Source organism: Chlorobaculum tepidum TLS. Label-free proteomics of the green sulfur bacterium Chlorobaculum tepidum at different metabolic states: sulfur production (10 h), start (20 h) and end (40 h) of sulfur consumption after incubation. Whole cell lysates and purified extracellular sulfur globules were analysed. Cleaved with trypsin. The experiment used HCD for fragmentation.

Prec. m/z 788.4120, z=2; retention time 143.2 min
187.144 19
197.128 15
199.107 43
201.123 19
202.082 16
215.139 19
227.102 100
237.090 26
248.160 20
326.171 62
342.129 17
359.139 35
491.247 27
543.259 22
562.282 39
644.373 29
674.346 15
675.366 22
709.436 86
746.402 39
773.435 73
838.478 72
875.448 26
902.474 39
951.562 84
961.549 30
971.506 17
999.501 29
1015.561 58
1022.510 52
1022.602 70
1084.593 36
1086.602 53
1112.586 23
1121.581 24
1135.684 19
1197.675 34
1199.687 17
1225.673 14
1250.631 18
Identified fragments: 773.435 (y7); 902.474 (y8 +E); 1015.561 (y9 +I); 1086.602 (y10 +A); 1199.687 (y11 +L); 674.346 (b7); 709.436 (y7-CH4SO); 838.478 (y8-CH4SO); 951.562 (y9-CH4SO); 1022.602 (y10-CH4SO); 1135.684 (y11-CH4SO); 359.139 (b4-H2O); 543.259 (b6-H2O)
Call: SGMTLAIEPM(ox)IALGR
Assignment confidence: 0.90
Runners-up: -
Elemental formula: C67H118N18O21S2
Theoretical neutral mass: 1574.8160 Da
Mass error: -4.2 ppm
Share of listed intensity explained: 44%
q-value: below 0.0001
Protein match: Methionine aminopeptidase (map, Q8KAJ2)
Residues: 203-217
Organism: Chlorobaculum tepidum
Residues the ladder does not order: S1-T4, P9-R15
Looks chimeric with: LDPEVFEAIANETK [z=2] - 248.160 (y2); 326.171 (b3); 491.247 (y4); 562.282 (y5); 675.366 (y6); 746.402 (y7); 875.448 (y8); 1022.510 (y9); 1121.581 (y10); 1250.631 (y11)